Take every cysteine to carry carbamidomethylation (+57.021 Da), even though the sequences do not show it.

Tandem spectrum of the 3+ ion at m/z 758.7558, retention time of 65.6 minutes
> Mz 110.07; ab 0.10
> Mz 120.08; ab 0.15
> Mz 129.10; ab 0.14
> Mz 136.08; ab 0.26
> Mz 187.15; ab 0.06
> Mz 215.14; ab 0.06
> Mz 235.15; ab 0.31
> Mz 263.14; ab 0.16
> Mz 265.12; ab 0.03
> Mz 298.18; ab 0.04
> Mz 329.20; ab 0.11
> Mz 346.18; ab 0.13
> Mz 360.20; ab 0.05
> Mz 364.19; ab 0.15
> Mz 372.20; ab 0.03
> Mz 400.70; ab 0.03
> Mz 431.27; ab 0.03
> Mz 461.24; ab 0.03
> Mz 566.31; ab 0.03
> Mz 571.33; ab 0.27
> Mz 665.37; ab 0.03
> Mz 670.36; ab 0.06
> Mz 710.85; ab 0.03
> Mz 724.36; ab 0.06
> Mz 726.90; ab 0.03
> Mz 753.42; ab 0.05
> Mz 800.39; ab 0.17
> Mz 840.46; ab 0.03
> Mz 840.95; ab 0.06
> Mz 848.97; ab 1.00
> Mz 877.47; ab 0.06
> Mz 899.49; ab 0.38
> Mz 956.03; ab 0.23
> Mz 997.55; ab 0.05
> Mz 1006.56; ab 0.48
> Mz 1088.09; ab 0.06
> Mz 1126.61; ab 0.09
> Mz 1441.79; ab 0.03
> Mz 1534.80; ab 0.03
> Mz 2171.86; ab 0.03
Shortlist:
1. VYTITPLLSDNREKRGLALD 90%
Modified residues: none; Elemental formula: C100H168N28O32; Monoisotopic mass: 2273.2379 Da; Precursor error: +3.3 ppm; Source protein: Beta-arrestin-2 (ARRB2, P32121); Residues: 272-291; Organism: Homo sapiens; Residues the ladder does not order: P6-D20
Fragment ions: [(848.97, "y15^2+"), (1006.56, "y18^2+"), (899.49, "y16^2+"), (235.15, "a2"), (136.08, "imm Y"), (956.03, "y17^2+"), (263.14, "b2"), (364.19, "b3"), (346.18, "b3-H2O"), (187.15, "internal-TI-CO"), (215.14, "internal-TI"), (840.95, "y15-NH3^2+ isotope"), (1088.09, "y19^2+"), (997.55, "y18-H2O^2+"), (265.12, "internal-YT"), (840.46, "y15-NH3^2+")]

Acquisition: The sample material stems from Homo sapiens. Ions fragmented via HCD.